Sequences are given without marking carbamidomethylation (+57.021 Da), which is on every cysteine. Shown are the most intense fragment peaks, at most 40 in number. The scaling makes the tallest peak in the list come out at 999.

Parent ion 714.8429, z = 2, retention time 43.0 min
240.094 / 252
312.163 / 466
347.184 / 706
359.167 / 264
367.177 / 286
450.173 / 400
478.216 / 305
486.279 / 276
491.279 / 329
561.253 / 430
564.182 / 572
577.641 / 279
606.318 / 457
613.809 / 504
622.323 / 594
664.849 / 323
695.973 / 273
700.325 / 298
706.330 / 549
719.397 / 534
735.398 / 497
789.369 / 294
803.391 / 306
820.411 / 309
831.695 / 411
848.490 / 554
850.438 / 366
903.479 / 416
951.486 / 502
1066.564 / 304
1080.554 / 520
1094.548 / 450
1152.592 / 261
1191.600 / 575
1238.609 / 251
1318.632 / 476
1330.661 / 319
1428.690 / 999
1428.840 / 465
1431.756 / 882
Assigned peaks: 491.279: y5 | 606.318: y6 | 719.397: y7 | 850.438: y8 | 951.486: y9 | 613.809: y11^2 | 478.216: b4 | 561.253: b5-H2O | 706.330: precursor-NH3^2 | 1428.690: precursor
Proposed peptide: MAFQTMLDSGLSK (99%)
Mods: none | Explained intensity: 29% | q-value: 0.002 | Source protein: Putative pre-16S rRNA nuclease (Fjoh_2528, A5FGX1) | Location: 99-111 | Species: Flavobacterium johnsoniae | Order not fixed by the main ion series: M1-A2, F3-Q4, S9-K13

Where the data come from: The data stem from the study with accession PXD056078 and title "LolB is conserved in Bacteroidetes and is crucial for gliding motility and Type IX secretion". This one is from Flavobacterium johnsoniae. Cleavage enzyme: trypsin. MS instrument: timsTOF Pro.